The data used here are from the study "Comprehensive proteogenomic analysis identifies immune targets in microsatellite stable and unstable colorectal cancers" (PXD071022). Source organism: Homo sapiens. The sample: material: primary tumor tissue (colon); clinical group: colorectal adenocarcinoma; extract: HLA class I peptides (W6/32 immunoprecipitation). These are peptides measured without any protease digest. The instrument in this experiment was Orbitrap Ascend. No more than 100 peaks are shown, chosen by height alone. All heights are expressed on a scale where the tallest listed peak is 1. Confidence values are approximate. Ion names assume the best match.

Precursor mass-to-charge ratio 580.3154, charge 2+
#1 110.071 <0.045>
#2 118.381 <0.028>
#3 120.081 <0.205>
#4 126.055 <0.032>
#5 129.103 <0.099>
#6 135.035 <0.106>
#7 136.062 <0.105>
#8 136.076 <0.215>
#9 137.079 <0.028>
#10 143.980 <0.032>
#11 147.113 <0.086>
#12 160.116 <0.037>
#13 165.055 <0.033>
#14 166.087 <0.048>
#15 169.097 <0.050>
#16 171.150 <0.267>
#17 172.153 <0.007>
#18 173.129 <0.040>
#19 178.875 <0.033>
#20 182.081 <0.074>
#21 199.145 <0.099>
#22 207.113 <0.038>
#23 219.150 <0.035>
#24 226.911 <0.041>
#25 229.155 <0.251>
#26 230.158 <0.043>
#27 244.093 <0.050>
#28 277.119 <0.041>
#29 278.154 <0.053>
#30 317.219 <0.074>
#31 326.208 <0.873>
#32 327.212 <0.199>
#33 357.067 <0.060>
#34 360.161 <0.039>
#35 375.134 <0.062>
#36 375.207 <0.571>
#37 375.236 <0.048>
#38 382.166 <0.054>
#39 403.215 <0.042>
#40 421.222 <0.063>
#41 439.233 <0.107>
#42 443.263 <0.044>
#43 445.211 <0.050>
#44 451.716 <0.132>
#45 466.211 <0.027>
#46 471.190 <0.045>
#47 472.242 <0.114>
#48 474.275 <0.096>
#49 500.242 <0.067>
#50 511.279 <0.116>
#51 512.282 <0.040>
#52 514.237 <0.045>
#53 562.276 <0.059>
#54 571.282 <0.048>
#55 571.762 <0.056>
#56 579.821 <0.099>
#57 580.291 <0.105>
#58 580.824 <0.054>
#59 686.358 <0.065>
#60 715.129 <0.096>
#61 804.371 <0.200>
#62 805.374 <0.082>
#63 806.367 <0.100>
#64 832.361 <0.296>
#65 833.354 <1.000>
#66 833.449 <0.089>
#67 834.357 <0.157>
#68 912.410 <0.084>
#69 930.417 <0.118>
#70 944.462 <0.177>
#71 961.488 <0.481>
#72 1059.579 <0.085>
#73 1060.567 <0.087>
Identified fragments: y1 (147.113), y2 (278.154), y3 (375.207), y4 (474.275), y8 (961.488), b2 (199.145), b6 (686.358), y1-H2O (129.103), y8-NH3 (944.462), y8-H2O++ (472.242), a2 (171.150), internal DML (360.161), internal QDM (375.134), a2 isotope (172.153)
Candidate peptides:
- VVQDMLVPMK: confident
Calculated mass: 1158.6141 Da | Mass error: +1.9 ppm | Intensity explained: 25% | Bond coverage: 5 of 9 | Protein: Delta(24)-sterol reductase (DHCR24, Q15392) | Residues: 383-392 | Precursor neutral mass: 1158.616 Da